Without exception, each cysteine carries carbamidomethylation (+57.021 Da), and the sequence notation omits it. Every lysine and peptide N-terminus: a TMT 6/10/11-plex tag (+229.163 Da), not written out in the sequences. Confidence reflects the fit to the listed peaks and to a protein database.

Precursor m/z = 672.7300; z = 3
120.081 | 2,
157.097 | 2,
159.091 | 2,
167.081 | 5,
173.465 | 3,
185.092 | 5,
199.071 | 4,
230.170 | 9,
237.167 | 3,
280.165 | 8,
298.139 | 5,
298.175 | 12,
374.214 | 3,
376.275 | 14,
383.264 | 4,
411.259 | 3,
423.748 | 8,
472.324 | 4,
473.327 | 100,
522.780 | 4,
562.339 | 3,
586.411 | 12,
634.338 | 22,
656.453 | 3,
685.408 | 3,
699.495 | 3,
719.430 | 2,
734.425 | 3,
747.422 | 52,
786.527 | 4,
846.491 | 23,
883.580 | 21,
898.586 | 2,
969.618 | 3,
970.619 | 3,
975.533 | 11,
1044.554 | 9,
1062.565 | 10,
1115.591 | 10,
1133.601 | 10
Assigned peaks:
376.275  y1 +K
473.327  y2 +P
237.167  y2++
586.411  y3 +I
699.495  y4 +L
786.527  y5 +S
883.580  y6 +P
634.338  b4
747.422  b5 +L
846.491  b6 +V
975.533  b7 +Q(deam)
1062.565  b8 +S
1133.601  b9 +A
1044.554  b8-H2O
1115.591  b9-H2O
719.430  a5
157.097  internal PS-CO
167.081  internal PS-H2O
185.092  internal PS
280.165  internal PSL-H2O
298.175  internal PSL
411.259  internal PSLI
120.081  imm(F)
230.170  tag ion
Proposed peptide: AFGELVQ(deam)SAPSLIPK (confident)
Molecular formula: C88[13C]8H156N18[15N]2O26
Backbone bonds with an ion: 11 of 14
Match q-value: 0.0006
Order not shown by the fragments: A1-E4

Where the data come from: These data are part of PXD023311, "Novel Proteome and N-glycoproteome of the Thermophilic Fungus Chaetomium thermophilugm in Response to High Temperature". Derived from Thermochaetoides thermophila. Sample conditions: strain: CGMCC 3.17990; material: mycelium; medium: CCM medium; time: 3 days growth; temperature: 30, 50 and 55 °C mixed in one TMT set; fraction: 12. The proteins had been digested by trypsin. The instrument in this experiment was Q Exactive Plus; ions were fragmented by HCD.